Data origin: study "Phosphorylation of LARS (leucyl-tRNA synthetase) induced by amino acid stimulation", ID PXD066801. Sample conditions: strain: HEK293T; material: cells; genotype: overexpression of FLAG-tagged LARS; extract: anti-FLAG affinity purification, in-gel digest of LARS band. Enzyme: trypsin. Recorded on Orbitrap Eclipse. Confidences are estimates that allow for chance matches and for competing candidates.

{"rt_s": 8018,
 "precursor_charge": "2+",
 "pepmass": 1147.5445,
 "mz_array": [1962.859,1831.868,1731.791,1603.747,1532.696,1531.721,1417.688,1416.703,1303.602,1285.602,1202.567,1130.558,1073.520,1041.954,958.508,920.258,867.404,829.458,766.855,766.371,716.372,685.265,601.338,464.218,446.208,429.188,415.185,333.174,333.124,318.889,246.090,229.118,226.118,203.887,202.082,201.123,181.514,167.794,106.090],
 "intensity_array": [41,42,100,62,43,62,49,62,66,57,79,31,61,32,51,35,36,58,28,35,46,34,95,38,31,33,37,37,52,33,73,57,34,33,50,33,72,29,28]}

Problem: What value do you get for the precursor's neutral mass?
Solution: Computed: 2293.074 Da. Method: (m/z − 1.00728) × 2.

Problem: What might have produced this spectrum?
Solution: KMDLIDLEDETIDAEVMNSL (confidence 99%)

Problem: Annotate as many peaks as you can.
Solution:
ion	m/z
y(3)	333.17
y(4)	464.22
b(5)	601.34
b(6)	716.37
b(7)	829.46
b(8)	958.51
b(9)	1073.52
b(10)	1202.57
b(11)	1303.60
b(12)	1416.70
b(13)	1531.72
b(13)(2+)	766.37
b(15)	1731.79
y(2)-H2O	201.12
y(4)-H2O	446.21
b(11)-H2O	1285.60
int NS	202.08
int DL	229.12
int MN	246.09
int MNS	333.12
int DAEV	415.19